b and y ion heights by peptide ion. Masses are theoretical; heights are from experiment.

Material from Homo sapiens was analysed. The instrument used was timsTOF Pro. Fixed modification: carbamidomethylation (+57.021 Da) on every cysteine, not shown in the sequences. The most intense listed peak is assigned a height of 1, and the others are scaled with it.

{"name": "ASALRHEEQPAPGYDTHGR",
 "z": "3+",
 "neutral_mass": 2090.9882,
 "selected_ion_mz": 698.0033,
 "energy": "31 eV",
 "MZ": [230.114, 369.199, 447.725, 451.709, 470.247, 511.754, 535.754, 560.281, 585.274, 595.799, 636.358, 748.337, 754.368, 765.400, 805.359, 862.405, 894.443, 902.411, 973.449, 1022.501, 1070.501, 1190.591],
 "intensity": [0.36, 0.32, 0.77, 0.56, 0.64, 1.00, 0.58, 0.05, 0.11, 0.79, 0.77, 0.27, 0.44, 0.29, 0.23, 0.26, 0.12, 0.43, 0.24, 0.50, 0.36, 0.24],
 "label": ["b(3)", "y(3)", "b(8)^2+", "y(8)^2+", "y(4)", "b(9)^2+", "y(10)^2+", "b(10)^2+", "y(5)", "b(11)^2+", "b(6)", "y(6)", "b(14)^2+", "b(7)", "y(7)", "b(16)^2+", "b(8)", "y(8)", "y(9)", "b(9)", "y(10)", "b(11)"]}

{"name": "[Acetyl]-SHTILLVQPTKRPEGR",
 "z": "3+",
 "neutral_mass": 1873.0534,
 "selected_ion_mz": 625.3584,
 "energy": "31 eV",
 "MZ": [267.109, 368.156, 458.236, 481.241, 584.333, 594.325, 640.875, 697.417, 707.409, 753.959, 804.483],
 "intensity": [0.30, 0.46, 0.54, 0.50, 0.49, 0.34, 0.41, 0.49, 0.28, 0.89, 1.00],
 "label": ["b(2)", "b(3)", "y(4)", "b(4)", "y(10)^2+", "b(5)", "y(11)^2+", "y(12)^2+", "b(6)", "y(13)^2+", "y(14)^2+"]}

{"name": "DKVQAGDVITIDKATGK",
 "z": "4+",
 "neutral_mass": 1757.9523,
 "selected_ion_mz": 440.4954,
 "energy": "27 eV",
 "MZ": [310.174, 343.198, 376.219, 471.256, 473.782, 619.341, 732.425, 813.410, 833.473],
 "intensity": [1.00, 0.66, 0.77, 0.43, 0.91, 0.72, 0.37, 0.31, 0.21],
 "label": ["y(6)^2+", "b(3)", "y(4)", "b(4)", "y(9)^2+", "y(6)", "y(7)", "b(8)", "y(8)"]}

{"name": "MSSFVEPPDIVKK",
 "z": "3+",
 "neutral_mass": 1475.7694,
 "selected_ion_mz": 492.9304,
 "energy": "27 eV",
 "MZ": [275.208, 374.276, 398.750, 453.180, 487.360, 552.249, 586.340, 602.387, 629.856, 673.372, 681.291, 699.440, 796.493, 925.535, 1024.604],
 "intensity": [0.39, 0.50, 0.88, 0.35, 1.00, 0.32, 0.49, 0.39, 0.40, 0.62, 0.40, 0.67, 0.90, 0.21, 0.21],
 "label": ["y(2)", "y(3)", "y(7)^2+", "b(4)", "y(4)", "b(5)", "y(10)^2+", "y(5)", "y(11)^2+", "y(12)^2+", "b(6)", "y(6)", "y(7)", "y(8)", "y(9)"]}

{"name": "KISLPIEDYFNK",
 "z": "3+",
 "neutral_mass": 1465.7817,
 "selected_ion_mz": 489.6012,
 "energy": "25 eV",
 "MZ": [442.302, 539.355, 571.287, 652.439, 686.314, 815.357, 896.509, 928.441],
 "intensity": [0.60, 0.68, 1.00, 0.33, 0.63, 0.32, 0.46, 0.23],
 "label": ["b(4)", "b(5)", "y(4)", "b(6)", "y(5)", "y(6)", "b(8)", "y(7)"]}

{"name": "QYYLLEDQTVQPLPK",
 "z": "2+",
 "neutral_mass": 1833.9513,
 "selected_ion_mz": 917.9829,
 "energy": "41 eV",
 "MZ": [244.166, 292.129, 454.302, 455.193, 568.277, 582.361, 681.361, 681.429, 782.477, 810.403, 910.536, 1025.563, 1053.489, 1154.536, 1154.605, 1253.605, 1267.689, 1380.773],
 "intensity": [0.73, 0.59, 1.00, 0.47, 0.29, 0.57, 0.29, 0.22, 0.56, 0.36, 0.55, 0.85, 0.40, 0.16, 0.07, 0.08, 0.21, 0.47],
 "label": ["y(2)", "b(2)", "y(4)", "b(3)", "b(4)", "y(5)", "b(5)", "y(6)", "y(7)", "b(6)", "y(8)", "y(9)", "b(8)", "b(9)", "y(10)", "b(10)", "y(11)", "y(12)"]}

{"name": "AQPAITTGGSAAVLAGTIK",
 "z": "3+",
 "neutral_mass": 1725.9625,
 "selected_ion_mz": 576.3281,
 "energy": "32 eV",
 "MZ": [260.197, 297.156, 351.231, 361.245, 368.193, 418.266, 481.277, 489.303, 522.806, 602.387, 683.372, 701.456, 740.394, 772.493, 797.415, 843.530, 884.447, 930.562, 955.484, 987.583, 1044.605, 1246.700],
 "intensity": [0.73, 0.50, 0.46, 1.00, 0.60, 0.67, 0.55, 0.30, 0.68, 0.95, 0.28, 0.62, 0.06, 0.88, 0.31, 0.96, 0.52, 0.13, 0.24, 0.17, 0.24, 0.13],
 "label": ["y(2)", "b(3)", "y(7)^2+", "y(3)", "b(4)", "y(4)", "b(5)", "y(5)", "y(12)^2+", "y(6)", "b(7)", "y(7)", "b(8)", "y(8)", "b(9)", "y(9)", "b(10)", "y(10)", "b(11)", "y(11)", "y(12)", "y(14)"]}

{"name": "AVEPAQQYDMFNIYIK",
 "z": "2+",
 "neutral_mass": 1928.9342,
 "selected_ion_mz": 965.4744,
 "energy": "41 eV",
 "MZ": [300.155, 423.260, 468.245, 536.344, 596.304, 650.387, 724.362, 797.456, 928.496, 1043.523, 1206.586, 1334.645],
 "intensity": [0.65, 0.58, 0.51, 0.34, 1.00, 0.53, 0.20, 0.52, 0.69, 0.40, 0.41, 0.36],
 "label": ["b(3)", "y(3)", "b(5)", "y(4)", "b(6)", "y(5)", "b(7)", "y(6)", "y(7)", "y(8)", "y(9)", "y(10)"]}

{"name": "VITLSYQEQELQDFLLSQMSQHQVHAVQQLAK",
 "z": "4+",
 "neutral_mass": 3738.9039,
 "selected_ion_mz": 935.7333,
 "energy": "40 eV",
 "MZ": [213.160, 314.207, 331.234, 427.292, 447.761, 459.293, 514.324, 587.351, 677.387, 757.457, 802.920, 805.445, 866.949, 894.516, 910.465, 934.488, 967.007, 993.584, 1023.549, 1062.547, 1097.083, 1154.597, 1191.589, 1218.626, 1275.168, 1374.171, 1403.719, 1468.240],
 "intensity": [0.20, 1.00, 0.33, 0.19, 0.37, 0.52, 0.20, 0.30, 0.30, 0.38, 0.43, 0.25, 0.23, 0.15, 0.45, 0.17, 0.26, 0.31, 0.41, 0.03, 0.38, 0.41, 0.20, 0.29, 0.27, 0.03, 0.29, 0.32],
 "label": ["b(2)", "b(3)", "y(3)", "b(4)", "y(8)^2+", "y(4)", "b(5)", "y(5)", "b(6)", "y(7)", "y(14)^2+", "b(7)", "y(15)^2+", "y(8)", "y(16)^2+", "b(8)", "y(17)^2+", "y(9)", "y(18)^2+", "b(9)", "y(19)^2+", "y(20)^2+", "b(10)", "y(21)^2+", "y(22)^2+", "b(23)^2+", "y(24)^2+", "y(25)^2+"]}

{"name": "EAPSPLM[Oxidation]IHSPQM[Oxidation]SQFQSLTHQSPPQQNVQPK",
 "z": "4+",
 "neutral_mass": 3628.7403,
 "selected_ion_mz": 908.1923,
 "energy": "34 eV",
 "MZ": [244.166, 469.756, 482.225, 518.283, 585.336, 652.819, 713.394, 844.939, 855.428, 907.416, 938.505, 1035.558, 1046.532, 1090.048, 1163.566, 1387.708],
 "intensity": [0.31, 1.00, 0.54, 0.58, 0.41, 0.45, 0.53, 0.72, 0.19, 0.60, 0.56, 0.06, 0.47, 0.45, 0.40, 0.06],
 "label": ["y(2)", "y(8)^2+", "b(5)", "y(9)^2+", "y(5)", "b(12)^2+", "y(6)", "y(15)^2+", "b(8)", "b(16)^2+", "y(8)", "y(9)", "y(18)^2+", "y(19)^2+", "y(20)^2+", "y(12)"]}

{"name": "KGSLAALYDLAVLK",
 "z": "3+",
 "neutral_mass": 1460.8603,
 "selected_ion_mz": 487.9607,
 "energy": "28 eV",
 "MZ": [273.156, 359.265, 386.240, 411.242, 430.302, 457.277, 528.314, 543.386, 641.398, 658.385, 658.413, 821.477, 919.488, 1005.598],
 "intensity": [0.72, 0.39, 0.58, 0.59, 0.50, 0.72, 0.95, 0.75, 0.89, 0.35, 1.00, 0.65, 0.45, 0.38],
 "label": ["b(3)", "y(3)", "b(4)", "y(7)^2+", "y(4)", "b(5)", "b(6)", "y(5)", "b(7)", "b(13)^2+", "y(6)", "y(7)", "b(9)", "y(9)"]}